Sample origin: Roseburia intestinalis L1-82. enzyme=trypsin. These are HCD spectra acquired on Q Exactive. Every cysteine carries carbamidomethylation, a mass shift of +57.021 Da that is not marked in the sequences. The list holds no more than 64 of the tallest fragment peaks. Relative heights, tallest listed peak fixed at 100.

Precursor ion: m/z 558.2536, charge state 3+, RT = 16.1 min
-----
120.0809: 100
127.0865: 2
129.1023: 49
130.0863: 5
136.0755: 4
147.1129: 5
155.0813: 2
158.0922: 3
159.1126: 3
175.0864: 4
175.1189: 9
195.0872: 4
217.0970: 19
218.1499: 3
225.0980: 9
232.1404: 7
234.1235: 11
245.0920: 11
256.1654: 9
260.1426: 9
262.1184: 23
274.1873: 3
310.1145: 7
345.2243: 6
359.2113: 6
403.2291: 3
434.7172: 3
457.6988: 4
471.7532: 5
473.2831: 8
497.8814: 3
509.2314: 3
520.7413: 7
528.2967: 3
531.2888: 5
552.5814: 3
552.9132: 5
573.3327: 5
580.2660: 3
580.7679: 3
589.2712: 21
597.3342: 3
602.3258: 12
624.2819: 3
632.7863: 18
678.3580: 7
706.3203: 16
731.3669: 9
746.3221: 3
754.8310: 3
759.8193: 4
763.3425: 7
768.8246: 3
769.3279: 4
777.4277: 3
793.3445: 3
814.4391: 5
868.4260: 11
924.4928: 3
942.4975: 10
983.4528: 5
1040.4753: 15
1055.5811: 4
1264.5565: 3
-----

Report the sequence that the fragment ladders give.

The neutral mass calculated from the precursor m/z 558.2536 and charge 3+ is 1671.739 Da.

y series, reading in from the C-terminus, initial value water plus a proton (19.018):
y1 175.1189: +156.1011 = R
y2 232.1404: +57.0215 = G
y3 345.2243: +113.0839 = L/I
y4 473.2831: +128.0588 = Q
y5 602.3258: +129.0427 = E
y6 731.3669: +129.0411 = E
y7 868.4260: +137.0591 = H
y8 983.4528: +115.0268 = D
y9 1040.4753: +57.0225 = G
y11 1264.5565: +224.0812 = a gap (could be H + S, in either order)
The gap from the last y ion to the whole peptide (MH+) is 408.19, which corresponds to an unresolved gap

Combined: [408.19 Da][224.0812 Da]GDHEEQLGR. These steps give only the mass of each gap. Mass does not tell L from I, so L stands for either.

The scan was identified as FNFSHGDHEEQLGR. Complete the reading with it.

408.19: FNF, 408.180 by calculation
224.0812: SH, 224.091 by calculation
Total: 1671.739 Da calculated, 1671.739 Da from the precursor.

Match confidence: very strong
Fragment ions:
m/z 120.08: imm F
m/z 158.09: y1-NH3
m/z 175.12: y1
m/z 195.09: int. HG
m/z 225.10: int. SH
m/z 232.14: y2
m/z 234.12: a2
m/z 245.09: b2-NH3
m/z 262.12: b2
m/z 310.11: int. HGD
m/z 345.22: y3
m/z 434.72: y7²⁺
m/z 473.28: y4
m/z 509.23: y13³⁺
m/z 520.74: y9²⁺
m/z 552.58: parent-NH3³⁺
m/z 552.91: parent-NH3³⁺+i
m/z 580.27: y10-H2O²⁺
m/z 580.77: y10-H2O²⁺+i
m/z 589.27: y10²⁺
m/z 602.33: y5
m/z 632.79: y11²⁺
m/z 706.32: y12²⁺
m/z 731.37: y6
m/z 754.83: y13-NH3²⁺
m/z 763.34: y13²⁺
m/z 868.43: y7
m/z 983.45: y8
m/z 1040.48: y9
m/z 1264.56: y11